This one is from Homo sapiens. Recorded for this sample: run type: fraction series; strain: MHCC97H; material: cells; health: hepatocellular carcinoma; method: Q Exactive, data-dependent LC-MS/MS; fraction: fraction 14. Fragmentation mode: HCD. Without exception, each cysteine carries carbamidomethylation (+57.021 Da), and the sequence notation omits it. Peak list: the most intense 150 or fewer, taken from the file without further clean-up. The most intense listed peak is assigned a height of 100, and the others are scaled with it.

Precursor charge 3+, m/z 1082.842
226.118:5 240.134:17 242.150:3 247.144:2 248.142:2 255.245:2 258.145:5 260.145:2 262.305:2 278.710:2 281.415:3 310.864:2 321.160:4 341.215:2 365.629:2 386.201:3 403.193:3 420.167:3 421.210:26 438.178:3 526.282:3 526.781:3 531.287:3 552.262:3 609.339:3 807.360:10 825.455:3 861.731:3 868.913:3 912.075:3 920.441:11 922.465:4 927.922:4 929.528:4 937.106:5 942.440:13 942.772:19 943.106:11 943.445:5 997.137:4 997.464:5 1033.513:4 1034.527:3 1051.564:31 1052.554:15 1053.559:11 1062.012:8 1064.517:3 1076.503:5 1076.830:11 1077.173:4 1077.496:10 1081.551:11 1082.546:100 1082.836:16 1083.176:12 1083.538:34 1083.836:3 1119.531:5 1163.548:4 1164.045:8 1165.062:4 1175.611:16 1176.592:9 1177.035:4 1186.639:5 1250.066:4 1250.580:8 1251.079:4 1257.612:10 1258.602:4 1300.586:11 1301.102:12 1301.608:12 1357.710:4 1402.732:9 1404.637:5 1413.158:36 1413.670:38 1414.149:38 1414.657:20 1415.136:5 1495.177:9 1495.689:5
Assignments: [(807.36, "y6+"), (920.44, "y7+ +L"), (1033.51, "y8+ +L"), (1257.61, "y10+ +SH"), (1250.07, "y20++"), (1300.59, "y21++ +T"), (1413.16, "y23++ +PQ"), (942.44, "y23+++"), (258.15, "b2+ +EK"), (421.21, "b3+ +Y"), (1163.55, "b19++"), (1404.64, "y23-NH3++"), (240.13, "b2-H2O+"), (403.19, "b3-H2O+"), (1076.50, "p-H2O+++"), (1076.83, "p-NH3+++"), (942.77, "y23+++ isotope"), (943.11, "y23+++ 2nd isotope"), (943.45, "y23+++ 3rd isotope"), (1077.17, "p-NH3+++ isotope"), (1164.05, "b19++ isotope"), (1413.67, "y23++ isotope")]
Possible peptides:
1. EKYPQTFDDICLYSEVSHLLSHCTFR via the M+1 peak (prob. 0.90)
PTMs: only the fixed ones; Chemical formula: C144H213N37O45S2; Explained intensity: 33%; Protein match: Rapamycin-insensitive companion of mTOR (RICTOR, Q6R327); Protein positions: 1641-1666